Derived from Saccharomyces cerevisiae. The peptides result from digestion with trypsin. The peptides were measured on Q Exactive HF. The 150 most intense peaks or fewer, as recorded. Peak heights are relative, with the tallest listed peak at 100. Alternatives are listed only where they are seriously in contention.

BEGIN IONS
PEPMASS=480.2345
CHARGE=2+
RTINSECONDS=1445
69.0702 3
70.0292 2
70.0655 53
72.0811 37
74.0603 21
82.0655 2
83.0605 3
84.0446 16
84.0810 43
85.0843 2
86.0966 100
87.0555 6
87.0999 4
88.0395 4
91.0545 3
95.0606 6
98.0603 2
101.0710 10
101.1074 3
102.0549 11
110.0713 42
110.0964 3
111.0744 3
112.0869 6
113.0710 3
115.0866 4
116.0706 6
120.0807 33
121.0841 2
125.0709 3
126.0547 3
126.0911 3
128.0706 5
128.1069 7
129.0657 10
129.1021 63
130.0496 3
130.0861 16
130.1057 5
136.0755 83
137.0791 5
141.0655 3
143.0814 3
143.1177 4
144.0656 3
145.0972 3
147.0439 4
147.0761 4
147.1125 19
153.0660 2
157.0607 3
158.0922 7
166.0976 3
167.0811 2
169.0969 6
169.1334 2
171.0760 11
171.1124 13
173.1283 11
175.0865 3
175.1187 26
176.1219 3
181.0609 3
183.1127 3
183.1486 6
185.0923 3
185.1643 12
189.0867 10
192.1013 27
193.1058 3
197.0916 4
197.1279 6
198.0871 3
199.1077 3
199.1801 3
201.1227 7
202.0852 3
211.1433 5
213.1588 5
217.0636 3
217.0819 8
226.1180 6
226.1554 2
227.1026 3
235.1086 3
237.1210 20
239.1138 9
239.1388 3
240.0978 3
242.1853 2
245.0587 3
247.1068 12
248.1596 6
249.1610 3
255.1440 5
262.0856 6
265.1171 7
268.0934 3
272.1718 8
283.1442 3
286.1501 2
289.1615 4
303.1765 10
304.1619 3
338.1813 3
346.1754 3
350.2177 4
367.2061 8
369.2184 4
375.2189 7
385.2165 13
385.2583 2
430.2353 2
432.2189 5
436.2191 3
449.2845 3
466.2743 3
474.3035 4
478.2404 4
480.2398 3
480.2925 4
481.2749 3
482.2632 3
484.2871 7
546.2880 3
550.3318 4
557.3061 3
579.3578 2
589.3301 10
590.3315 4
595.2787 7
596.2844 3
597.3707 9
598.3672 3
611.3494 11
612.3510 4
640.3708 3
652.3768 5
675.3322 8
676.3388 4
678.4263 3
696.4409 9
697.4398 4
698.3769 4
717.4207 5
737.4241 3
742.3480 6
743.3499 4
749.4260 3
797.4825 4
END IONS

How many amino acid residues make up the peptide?
Residue count: 8.

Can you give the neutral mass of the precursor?
The value is 958.454 Da, the product of (m/z − 1.00728) and 2.

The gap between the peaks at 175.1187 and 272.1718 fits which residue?
Subtraction gives 97.0531, which matches the residue mass of proline (P) (97.0528).

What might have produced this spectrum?
M[Oxidation]NSPELPR
Assignment confidence: good, 90%

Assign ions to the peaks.
* 70.07 = imm. P
* 84.04 = imm. E-H2O
* 86.10 = imm. L/I
* 87.06 = imm. N
* 87.10 = imm. L/I+i
* 102.05 = imm. E
* 112.09 = imm. R-NH3
* 158.09 = y1-NH3
* 175.12 = y1
* 176.12 = y1+i
* 198.09 = b2-CH4SO
* 245.06 = b2-NH3
* 255.14 = y2-NH3
* 262.09 = b2
* 272.17 = y2
* 385.26 = y3
* 611.35 = y5
* 612.35 = y5+i
* 698.38 = y6

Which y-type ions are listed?
y1, y2, y3, y5 and y6.

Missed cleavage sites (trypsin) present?
Count: 0.

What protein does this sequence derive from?
Regulatory protein ADR1 (ADR1, P07248), residues 1060 to 1067.

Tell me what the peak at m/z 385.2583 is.
m/z: 385.2583 | Ion: y3 | Description: the last 3 residues (LPR), charge 1+